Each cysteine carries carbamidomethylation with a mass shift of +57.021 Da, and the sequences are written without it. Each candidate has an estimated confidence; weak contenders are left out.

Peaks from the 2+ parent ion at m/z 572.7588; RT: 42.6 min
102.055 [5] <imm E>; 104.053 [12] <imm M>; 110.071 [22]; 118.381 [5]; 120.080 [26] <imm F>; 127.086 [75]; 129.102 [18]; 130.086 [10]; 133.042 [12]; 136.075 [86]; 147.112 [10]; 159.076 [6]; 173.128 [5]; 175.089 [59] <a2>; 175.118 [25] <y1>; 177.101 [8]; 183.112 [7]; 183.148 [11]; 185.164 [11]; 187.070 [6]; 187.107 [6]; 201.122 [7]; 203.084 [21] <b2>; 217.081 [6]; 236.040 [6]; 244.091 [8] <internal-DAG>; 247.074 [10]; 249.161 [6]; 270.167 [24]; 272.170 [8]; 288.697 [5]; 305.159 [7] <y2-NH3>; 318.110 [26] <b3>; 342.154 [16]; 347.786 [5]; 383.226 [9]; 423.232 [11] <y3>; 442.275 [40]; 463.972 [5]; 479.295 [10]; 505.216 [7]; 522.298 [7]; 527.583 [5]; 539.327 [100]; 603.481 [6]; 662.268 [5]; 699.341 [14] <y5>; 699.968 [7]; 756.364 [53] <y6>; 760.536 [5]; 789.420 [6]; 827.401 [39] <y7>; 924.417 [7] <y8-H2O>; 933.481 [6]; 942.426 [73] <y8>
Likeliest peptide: AMDAGFETFR
Reliability: near certain
PTMs: none
Formula: C50H73N13O16S
Monoisotopic mass: 1143.5019 Da
Bonds covered: 6 of 9
Measured neutral mass: 1143.503 Da

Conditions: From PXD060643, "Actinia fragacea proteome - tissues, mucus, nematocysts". Sample source (organism): Actinia fragacea. Digestion of the proteins employed trypsin. Data were collected on Q Exactive HF.